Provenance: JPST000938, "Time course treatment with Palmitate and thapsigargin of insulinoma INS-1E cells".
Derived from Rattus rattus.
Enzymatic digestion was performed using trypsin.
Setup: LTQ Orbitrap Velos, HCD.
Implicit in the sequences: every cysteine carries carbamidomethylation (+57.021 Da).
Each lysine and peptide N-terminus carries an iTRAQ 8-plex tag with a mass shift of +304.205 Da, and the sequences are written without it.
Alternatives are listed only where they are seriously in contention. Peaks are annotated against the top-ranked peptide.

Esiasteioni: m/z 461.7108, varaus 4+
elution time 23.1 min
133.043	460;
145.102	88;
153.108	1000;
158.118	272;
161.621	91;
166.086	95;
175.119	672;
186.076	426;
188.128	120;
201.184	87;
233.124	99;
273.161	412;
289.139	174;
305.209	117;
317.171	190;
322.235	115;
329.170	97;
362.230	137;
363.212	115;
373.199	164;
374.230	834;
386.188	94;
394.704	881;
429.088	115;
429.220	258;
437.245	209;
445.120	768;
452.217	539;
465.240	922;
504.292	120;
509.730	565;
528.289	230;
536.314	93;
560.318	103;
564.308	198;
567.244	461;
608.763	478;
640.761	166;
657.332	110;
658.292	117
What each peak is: 465.240 [b1], 394.704 [y6²⁺], 175.119 [y1], 509.730 [y8²⁺], 452.217 [y7²⁺], 608.763 [y10-CH4SO²⁺], 567.244 [y9²⁺], 133.043 [imm C(cam)], 273.161 [y4²⁺], 429.220 [y3-NH3], 528.289 [y4-NH3], 437.245 [a1], 564.308 [b2], 640.761 [y10²⁺], 305.209 [intact tag], 657.332 [y5-NH3], 329.170 [y5-NH3²⁺], 386.188 [y6-NH3²⁺], 536.314 [a2]
What it could be:
1) CVM[Oxidation]DDDNEVRDR - almost certain
Precursor error: -0.1 ppm; Bonds covered: 8 of 11; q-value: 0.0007; From protein: Coatomer subunit gamma-1 (Copg1, Q4AEF8); Residues: 516-527